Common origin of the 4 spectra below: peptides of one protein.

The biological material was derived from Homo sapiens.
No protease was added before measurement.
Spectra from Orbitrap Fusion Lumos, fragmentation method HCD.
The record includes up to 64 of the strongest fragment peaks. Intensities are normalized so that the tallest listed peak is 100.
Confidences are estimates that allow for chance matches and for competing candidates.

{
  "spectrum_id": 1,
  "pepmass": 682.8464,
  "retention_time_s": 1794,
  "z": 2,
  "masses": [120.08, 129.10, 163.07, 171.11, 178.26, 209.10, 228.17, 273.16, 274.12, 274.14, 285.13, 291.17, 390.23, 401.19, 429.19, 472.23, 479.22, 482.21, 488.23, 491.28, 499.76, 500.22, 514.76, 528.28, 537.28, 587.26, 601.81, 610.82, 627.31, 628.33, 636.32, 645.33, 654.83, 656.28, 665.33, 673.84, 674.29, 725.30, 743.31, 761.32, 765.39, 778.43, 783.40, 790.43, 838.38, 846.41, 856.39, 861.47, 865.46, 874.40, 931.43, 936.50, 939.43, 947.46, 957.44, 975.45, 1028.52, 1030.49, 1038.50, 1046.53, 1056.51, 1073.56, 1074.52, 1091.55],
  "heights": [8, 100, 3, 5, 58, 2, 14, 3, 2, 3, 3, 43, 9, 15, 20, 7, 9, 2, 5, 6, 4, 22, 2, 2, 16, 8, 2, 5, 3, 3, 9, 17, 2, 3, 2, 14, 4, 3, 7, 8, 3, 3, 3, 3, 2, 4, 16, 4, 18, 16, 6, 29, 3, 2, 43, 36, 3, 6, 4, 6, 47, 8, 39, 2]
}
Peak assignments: 163.07 (y2), 291.17 (y3), 390.23 (y4), 491.28 (y5), 778.43 (y8), 865.46 (y9), 936.50 (y10), 1073.56 (y11), 537.28 (y11 2+), 610.82 (y12 2+), 429.19 (b4), 500.22 (b5), 587.26 (b6), 674.29 (b7), 761.32 (b8), 874.40 (b9), 975.45 (b10), 488.23 (b10 2+), 1074.52 (b11), 601.81 (b12 2+), 645.33 (b13 2+), 273.16 (y3-H2O), 274.14 (y3-NH3), 528.28 (y11-H2O 2+), 274.12 (b3-H2O), 482.21 (b5-H2O), 656.28 (b7-H2O), 743.31 (b8-H2O), 856.39 (b9-H2O), 957.44 (b10-H2O), 479.22 (b10-H2O 2+), 1056.51 (b11-H2O), 636.32 (b13-H2O 2+), 401.19 (a4), 472.23 (a5), 846.41 (a9), 947.46 (a10), 1046.53 (a11), 673.84 (precursor-H2O 2+), 209.10 (internal HA), 228.17 (internal VK), 285.13 (internal FH), 120.08 (imm. F)
Proposed sequence: GSFHASSSLTVKSG (99%)

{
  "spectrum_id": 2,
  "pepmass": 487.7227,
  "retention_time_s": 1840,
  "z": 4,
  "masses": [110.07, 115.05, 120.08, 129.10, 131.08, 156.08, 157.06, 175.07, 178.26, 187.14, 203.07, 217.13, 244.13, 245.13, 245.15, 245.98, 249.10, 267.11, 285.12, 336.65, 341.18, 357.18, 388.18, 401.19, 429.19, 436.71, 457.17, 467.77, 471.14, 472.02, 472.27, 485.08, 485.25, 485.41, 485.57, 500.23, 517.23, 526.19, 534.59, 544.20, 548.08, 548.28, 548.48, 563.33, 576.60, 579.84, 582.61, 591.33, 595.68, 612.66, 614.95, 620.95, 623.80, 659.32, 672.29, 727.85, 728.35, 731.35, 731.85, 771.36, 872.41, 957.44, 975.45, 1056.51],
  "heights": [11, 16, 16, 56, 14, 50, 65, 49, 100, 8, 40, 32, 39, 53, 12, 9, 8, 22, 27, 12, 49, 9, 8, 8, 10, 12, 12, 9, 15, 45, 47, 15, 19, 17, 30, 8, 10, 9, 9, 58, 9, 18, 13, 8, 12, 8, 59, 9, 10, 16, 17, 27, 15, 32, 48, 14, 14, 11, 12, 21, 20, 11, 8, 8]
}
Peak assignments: 156.08 (y1), 285.12 (y2), 457.17 (y4), 544.20 (y5), 672.29 (y6), 336.65 (y6 2+), 771.36 (y7), 872.41 (y8), 436.71 (y8 2+), 623.80 (y12 2+), 659.32 (y13 2+), 727.85 (y14 2+), 485.57 (y14 3+), 534.59 (y15 3+), 582.61 (y17 3+), 620.95 (y18 3+), 203.07 (b2), 267.11 (y2-H2O), 526.19 (y5-H2O), 175.07 (a2), 388.18 (internal KSGD), 429.19 (internal GSFH), 110.07 (imm. H), 120.08 (imm. F), 728.35 (y14 2+ isotope)
Proposed sequence: SDGSFHASSSLTVKSGDEH (99%)

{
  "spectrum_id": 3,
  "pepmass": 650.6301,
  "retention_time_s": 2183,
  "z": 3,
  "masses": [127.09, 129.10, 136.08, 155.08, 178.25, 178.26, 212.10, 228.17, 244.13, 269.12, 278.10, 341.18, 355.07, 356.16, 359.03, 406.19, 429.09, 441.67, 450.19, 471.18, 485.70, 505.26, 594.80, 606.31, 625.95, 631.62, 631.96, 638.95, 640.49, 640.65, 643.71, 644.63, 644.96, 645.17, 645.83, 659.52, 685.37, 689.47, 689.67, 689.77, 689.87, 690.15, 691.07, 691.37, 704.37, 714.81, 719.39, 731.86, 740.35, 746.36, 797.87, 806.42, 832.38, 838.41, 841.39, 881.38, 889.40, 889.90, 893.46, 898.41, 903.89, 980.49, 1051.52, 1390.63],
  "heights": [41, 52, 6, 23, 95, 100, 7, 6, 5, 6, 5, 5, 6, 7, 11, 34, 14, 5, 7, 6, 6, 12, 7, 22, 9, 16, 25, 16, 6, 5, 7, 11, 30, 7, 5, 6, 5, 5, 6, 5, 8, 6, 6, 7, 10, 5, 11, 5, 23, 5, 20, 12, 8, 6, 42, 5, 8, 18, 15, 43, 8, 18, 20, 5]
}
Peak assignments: 278.10 (y3), 406.19 (y4), 505.26 (y5), 606.31 (y6), 719.39 (y7), 806.42 (y8), 893.46 (y9), 980.49 (y10), 1051.52 (y11), 594.80 (y12 2+), 740.35 (y15 2+), 797.87 (y16 2+), 841.39 (y17 2+), 898.41 (y18 2+), 631.62 (y19 3+), 155.08 (b2), 269.12 (b3), 356.16 (b4), 471.18 (b5), 450.19 (b9 2+), 485.70 (b10 2+), 244.13 (y5-H2O 2+), 832.38 (y17-H2O 2+), 889.40 (y18-H2O 2+), 889.90 (y18-NH3 2+), 441.67 (b9-NH3 2+), 714.81 (b15-NH3 2+), 127.09 (a2), 644.63 (precursor-H2O 3+), 644.96 (precursor-NH3 3+), 212.10 (internal PN), 228.17 (internal VK), 631.96 (y19 3+ isotope)
Proposed sequence: GPNSDGSFHASSSLTVKSGD (99%)

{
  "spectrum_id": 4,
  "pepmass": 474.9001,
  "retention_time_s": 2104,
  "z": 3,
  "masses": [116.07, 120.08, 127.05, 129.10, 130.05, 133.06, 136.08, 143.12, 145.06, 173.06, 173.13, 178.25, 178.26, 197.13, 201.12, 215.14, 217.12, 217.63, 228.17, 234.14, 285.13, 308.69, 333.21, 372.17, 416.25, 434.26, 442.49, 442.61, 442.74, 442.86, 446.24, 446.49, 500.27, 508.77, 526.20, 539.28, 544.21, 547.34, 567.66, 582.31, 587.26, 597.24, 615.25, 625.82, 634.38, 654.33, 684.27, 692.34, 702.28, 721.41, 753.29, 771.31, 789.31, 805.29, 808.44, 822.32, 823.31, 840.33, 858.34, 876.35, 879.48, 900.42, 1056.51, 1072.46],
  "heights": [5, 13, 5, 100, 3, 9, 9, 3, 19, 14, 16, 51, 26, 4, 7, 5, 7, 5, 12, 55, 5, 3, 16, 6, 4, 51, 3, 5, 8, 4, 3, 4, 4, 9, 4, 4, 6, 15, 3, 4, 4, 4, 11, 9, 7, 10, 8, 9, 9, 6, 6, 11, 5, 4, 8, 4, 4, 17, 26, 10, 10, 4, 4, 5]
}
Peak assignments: 234.14 (y2), 333.21 (y3), 434.26 (y4), 217.63 (y4 2+), 547.34 (y5), 634.38 (y6), 721.41 (y7), 808.44 (y8), 879.48 (y9), 508.77 (y10 2+), 582.31 (y11 2+), 625.82 (y12 2+), 654.33 (y13 2+), 173.06 (b2), 544.21 (b5), 615.25 (b6), 702.28 (b7), 789.31 (b8), 876.35 (b9), 217.12 (y2-NH3), 416.25 (y4-H2O), 308.69 (y6-H2O 2+), 526.20 (b5-H2O), 597.24 (b6-H2O), 684.27 (b7-H2O), 771.31 (b8-H2O), 858.34 (b9-H2O), 1072.46 (b11-H2O), 145.06 (a2), 587.26 (a6), 173.13 (internal SL-CO), 197.13 (internal LT-H2O), 201.12 (internal SL), 215.14 (internal LT), 228.17 (internal VK), 285.13 (internal FH), 372.17 (internal SFH), 120.08 (imm. F)
Proposed sequence: DGSFHASSSLTVKS (99%)

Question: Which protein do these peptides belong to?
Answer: IgG receptor FcRn large subunit p51 (FCGRT, P55899).

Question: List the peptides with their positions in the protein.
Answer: GPNSDGSFHASSSLTVKSGD (250-269), SDGSFHASSSLTVKSGDEH (253-271), DGSFHASSSLTVKS (254-267), GSFHASSSLTVKSG (255-268).

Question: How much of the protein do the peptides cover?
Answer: 22 of 365 residues; coverage 6%.